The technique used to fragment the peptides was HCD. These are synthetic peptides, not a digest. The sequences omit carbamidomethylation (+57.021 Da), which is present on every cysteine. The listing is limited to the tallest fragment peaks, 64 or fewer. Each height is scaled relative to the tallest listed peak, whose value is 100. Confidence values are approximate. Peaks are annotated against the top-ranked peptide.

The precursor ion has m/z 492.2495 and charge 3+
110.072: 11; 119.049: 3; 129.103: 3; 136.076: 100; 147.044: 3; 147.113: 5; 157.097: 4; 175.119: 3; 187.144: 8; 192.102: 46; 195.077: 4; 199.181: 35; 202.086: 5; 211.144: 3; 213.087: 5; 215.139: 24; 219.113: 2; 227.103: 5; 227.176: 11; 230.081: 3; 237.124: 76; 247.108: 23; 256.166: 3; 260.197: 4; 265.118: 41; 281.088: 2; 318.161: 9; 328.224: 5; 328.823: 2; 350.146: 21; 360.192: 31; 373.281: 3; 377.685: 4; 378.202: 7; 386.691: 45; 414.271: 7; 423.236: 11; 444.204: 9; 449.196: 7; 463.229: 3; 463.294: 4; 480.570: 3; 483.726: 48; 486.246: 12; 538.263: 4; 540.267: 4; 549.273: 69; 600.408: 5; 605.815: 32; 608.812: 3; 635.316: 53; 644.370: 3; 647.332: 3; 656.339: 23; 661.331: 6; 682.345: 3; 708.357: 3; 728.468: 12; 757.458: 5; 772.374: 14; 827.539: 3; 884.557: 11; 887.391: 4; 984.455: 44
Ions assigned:
175.119: y1 +R
423.236: y3 +FT
538.263: y4 +D
635.316: y5 +P
318.161: y5++
772.374: y6 +H
386.691: y6++
444.204: y7++ +D
984.455: y8 +P
549.273: y9++ +I
605.815: y10++ +L
656.339: y11++ +T
265.118: b2 +YT
378.202: b3 +L
377.685: y6-H2O++
483.726: y8-H2O++
540.267: y9-H2O++
647.332: y11-H2O++
247.108: b2-H2O
360.192: b3-H2O
237.124: a2
486.246: parent-H2O+++
187.144: TL-CO internal
199.181: LI-CO internal
211.144: IP internal
213.087: PD internal
215.139: TL internal
227.176: LI internal
328.224: TLI internal
350.146: PDH internal
463.229: IPDH internal
110.072: Imm-H
136.076: Imm-Y
Possible identities:
- YTLIPDHPDFTR - 99%
PTMs: none; Theoretical neutral mass: 1473.7252 Da; Precursor mass error: +1.0 ppm; Intensity explained: 82%; Precursor neutral mass: 1473.727 Da; Residues the ladder does not order: F10-T11